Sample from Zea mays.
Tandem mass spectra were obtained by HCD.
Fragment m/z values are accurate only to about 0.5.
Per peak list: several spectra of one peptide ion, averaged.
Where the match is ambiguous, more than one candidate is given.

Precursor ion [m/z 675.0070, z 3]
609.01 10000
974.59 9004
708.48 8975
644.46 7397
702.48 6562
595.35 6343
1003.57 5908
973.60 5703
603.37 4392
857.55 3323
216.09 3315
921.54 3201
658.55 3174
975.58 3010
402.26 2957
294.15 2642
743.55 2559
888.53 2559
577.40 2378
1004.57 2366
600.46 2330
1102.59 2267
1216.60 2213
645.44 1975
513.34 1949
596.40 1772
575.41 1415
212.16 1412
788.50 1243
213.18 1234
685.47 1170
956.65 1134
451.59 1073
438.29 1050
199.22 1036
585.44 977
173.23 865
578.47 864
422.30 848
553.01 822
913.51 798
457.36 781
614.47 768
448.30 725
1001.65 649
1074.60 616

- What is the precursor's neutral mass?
  In daltons, 2021.999, from (m/z − 1.00728) × 3.

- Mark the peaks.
  294.15 (y2 +M[Oxidation]K), 595.35 (y5 +ETA), 708.48 (y6 +I), 921.54 (y8 +NV), 216.09 (b2 +TN), 603.37 (b5 +LHH), 702.48 (b6 +V), 888.53 (b7 +W), 1003.57 (b8 +D), 1102.59 (b9 +V), 1216.60 (b10 +N), 609.01 (b10(2+)), 658.55 (b11(2+) +V), 199.22 (b2-17), 585.44 (b5-18), 685.47 (b6-17), 438.29 (a4), 575.41 (a5), 1074.60 (a9), 577.40 (y5-18 or b15(3+)), 596.40 (y5 13C), 1004.57 (b8 13C)

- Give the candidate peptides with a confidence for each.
  TNLHHVWDVNVIETAM[Oxidation]K (near certain)

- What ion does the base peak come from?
  That peak, m/z 609.01, is b10(2+): the first 10 residues (TNLHHVWDVN), charge 2+.